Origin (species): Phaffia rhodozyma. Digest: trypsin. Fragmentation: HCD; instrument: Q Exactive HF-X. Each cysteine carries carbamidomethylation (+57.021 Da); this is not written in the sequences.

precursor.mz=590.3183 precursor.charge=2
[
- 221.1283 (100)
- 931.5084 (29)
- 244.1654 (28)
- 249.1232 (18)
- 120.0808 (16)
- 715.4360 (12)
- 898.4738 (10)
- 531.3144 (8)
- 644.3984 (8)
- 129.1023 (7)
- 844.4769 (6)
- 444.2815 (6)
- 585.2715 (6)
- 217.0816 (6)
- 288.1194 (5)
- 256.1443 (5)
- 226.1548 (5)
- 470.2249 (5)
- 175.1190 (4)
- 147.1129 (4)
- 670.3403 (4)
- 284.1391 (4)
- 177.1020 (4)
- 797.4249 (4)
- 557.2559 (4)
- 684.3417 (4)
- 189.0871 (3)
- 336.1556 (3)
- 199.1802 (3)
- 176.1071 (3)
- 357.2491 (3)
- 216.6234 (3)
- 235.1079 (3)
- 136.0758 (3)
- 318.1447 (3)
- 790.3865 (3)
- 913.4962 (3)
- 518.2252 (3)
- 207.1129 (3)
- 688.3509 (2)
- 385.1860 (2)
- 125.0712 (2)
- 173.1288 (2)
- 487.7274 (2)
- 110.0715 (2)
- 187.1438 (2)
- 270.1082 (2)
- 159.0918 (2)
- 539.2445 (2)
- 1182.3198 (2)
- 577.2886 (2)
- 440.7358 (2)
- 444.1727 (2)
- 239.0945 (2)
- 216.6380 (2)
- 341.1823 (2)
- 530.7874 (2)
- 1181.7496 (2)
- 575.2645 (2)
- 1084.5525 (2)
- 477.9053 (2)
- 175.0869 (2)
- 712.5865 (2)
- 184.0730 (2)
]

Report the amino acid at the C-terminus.
Residue: lysine (K).

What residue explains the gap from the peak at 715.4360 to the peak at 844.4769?
gap=129.0409; residue=glutamate (E); residue mass=129.0426

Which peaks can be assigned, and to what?
147.1129 = y1+, 244.1654 = y2+, 357.2491 = y3+, 444.2815 = y4+, 531.3144 = y5+, 644.3984 = y6+, 715.4360 = y7+, 844.4769 = y8+, 931.5084 = y9+, 249.1232 = b2+, 336.1556 = b3+, 129.1023 = y1-H2O+, 226.1548 = y2-H2O+, 913.4962 = y9-H2O+, 530.7874 = y10-H2O++, 318.1447 = b3-H2O+, 518.2252 = b5-H2O+, 221.1283 = a2+, 189.0871 = internal SE-CO, 207.1129 = internal FS-CO, 217.0816 = internal SE, 235.1079 = internal FS, 270.1082 = internal SEA-H2O, 288.1194 = internal SEA, 120.0808 = imm(F)

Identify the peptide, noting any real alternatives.
TFSEALSSLPK (high)

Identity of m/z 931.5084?
You are looking at y9+ at m/z 931.5084, which corresponds to the last 9 residues (SEALSSLPK), charge 1+.